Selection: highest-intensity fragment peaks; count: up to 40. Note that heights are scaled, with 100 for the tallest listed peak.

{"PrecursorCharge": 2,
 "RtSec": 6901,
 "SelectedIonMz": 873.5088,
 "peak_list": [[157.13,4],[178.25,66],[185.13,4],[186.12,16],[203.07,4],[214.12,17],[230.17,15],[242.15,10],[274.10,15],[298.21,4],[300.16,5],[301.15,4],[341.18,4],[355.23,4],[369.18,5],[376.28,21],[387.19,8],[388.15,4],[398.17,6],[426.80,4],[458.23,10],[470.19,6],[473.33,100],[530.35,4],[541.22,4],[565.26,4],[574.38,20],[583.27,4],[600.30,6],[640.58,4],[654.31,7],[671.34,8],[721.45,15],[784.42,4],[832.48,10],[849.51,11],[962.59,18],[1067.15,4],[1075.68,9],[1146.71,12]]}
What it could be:
* NVSDALAILQFTPK[TMT6plex] | high, 99%
Molecular formula: C77[13C]4H133N18[15N]O23 | Precursor mass error: +6.0 ppm | Protein: Large ribosomal subunit protein uL22 (rplV, B8G1X1) | Residues: 29-42 | Organism: Desulfitobacterium hafniense | Stretches of unproven order: N1-V2, D4-L6
Peak identities: 473.33 (y_2), 376.28 (y_1), 574.38 (y_3), 962.59 (y_6), 214.12 (b_2), 186.12 (a_2), 230.17 (tag ion), 721.45 (y_4), 274.10 (SDA internal), 1146.71 (y_8), 849.51 (y_5), 242.15 (LQ internal), 832.48 (y_5-NH3), 1075.68 (y_7), 387.19 (SDAL internal), 671.34 (b_7), 654.31 (b_7-NH3), 470.19 (b_5-NH3), 600.30 (b_6), 398.17 (b_4-H2O), 300.16 (DAL internal), 203.07 (SD internal), 157.13 (AL-CO internal), 185.13 (AL internal), 301.15 (b_3), 298.21 (LAI internal), 784.42 (b_8), 355.23 (ILQ internal), 583.27 (b_6-NH3)

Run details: Derived from Desulfitobacterium hafniense DCB-2. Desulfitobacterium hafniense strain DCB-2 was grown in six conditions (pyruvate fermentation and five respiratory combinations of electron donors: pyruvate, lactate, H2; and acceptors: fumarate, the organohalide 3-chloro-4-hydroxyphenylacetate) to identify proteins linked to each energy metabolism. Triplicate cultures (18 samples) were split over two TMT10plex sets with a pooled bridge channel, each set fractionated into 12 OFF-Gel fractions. Sample details: strain: DCB-2; material: cells; extract: OFF-Gel peptide fraction; fraction: 05. Cleaved with trypsin. Instrument and fragmentation method: Orbitrap Fusion Lumos, HCD.